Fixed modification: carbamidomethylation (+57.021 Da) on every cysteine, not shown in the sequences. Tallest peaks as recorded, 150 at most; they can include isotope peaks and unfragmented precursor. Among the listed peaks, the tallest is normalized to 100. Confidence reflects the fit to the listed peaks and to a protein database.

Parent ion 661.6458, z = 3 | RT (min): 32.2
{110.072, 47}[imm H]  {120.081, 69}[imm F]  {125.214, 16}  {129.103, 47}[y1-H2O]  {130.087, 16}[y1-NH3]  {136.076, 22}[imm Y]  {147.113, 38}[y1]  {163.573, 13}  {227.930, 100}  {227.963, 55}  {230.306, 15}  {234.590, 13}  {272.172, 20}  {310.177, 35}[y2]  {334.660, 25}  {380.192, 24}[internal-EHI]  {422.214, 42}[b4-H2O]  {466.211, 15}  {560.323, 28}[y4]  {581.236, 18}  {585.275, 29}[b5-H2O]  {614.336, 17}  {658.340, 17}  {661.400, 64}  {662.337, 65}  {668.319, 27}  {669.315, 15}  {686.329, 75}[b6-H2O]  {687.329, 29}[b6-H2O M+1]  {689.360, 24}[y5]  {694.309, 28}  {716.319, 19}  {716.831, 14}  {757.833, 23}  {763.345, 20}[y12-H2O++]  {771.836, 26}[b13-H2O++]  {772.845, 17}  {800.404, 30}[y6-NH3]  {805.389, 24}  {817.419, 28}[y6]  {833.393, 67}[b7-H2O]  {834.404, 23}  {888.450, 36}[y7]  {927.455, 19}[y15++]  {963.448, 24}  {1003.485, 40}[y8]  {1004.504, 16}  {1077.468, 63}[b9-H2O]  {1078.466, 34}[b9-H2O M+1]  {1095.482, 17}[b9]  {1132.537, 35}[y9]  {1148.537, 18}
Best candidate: EPGRYTFEDAQEHIYK (high)
Elemental formula: C89H127N23O29
Theoretical neutral mass: 1981.9170 Da
Mass error: -0.7 ppm
Intensity explained: 57%
Measured neutral mass: 1981.916 Da
Residues the ladder does not order: P2-F7, H13-I14

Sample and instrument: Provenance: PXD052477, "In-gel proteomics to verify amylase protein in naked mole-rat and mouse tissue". The study's record names Mus musculus and Heterocephalus glaber. Sample conditions: extract: in-gel tryptic digest. The proteins were cleaved with trypsin. Instrument and fragmentation method: Orbitrap Exploris 480, HCD.